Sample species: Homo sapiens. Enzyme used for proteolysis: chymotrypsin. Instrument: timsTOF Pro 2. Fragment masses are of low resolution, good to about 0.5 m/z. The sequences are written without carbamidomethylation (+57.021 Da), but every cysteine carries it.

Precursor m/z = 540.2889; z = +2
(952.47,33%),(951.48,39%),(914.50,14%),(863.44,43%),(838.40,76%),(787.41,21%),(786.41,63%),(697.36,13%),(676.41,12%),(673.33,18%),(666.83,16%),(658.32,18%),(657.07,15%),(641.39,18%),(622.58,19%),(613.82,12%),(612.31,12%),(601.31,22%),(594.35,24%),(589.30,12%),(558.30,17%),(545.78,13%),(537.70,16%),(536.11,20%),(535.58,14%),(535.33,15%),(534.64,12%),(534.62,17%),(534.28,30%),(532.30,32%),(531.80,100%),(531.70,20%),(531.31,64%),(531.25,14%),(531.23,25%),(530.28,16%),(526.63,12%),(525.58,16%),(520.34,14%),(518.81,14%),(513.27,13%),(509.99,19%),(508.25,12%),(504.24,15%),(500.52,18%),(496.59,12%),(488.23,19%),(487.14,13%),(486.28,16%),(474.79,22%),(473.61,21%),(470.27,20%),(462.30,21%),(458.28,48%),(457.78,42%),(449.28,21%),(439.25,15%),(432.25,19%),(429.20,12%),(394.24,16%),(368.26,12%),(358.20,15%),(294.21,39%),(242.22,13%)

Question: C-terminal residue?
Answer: Residue: phenylalanine (F).

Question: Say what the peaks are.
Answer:
m/z 294.21: y2+ +KF
m/z 594.35: y5+ +DGK
m/z 838.40: y7+ +DE
m/z 951.48: y8+ +I
m/z 242.22: b2+ +KI
m/z 486.28: b4+ +DE
m/z 601.31: b5+ +D
m/z 658.32: b6+ +G
m/z 786.41: b7+ +K
m/z 914.50: b8+ +K
m/z 457.78: b8++
m/z 462.30: y4-NH3+
m/z 531.31: parent-H2O++
m/z 787.41: b7+ 13C

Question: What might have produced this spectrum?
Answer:
* KIDEDGKKF (0.99)

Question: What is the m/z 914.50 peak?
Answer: For m/z 914.50, the assignment is b8+: the first 8 residues (KIDEDGKK), charge 1+.

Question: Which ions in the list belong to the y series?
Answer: y2, y5, y7 and y8.

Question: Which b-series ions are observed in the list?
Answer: b2, b4, b5, b6, b7 and b8.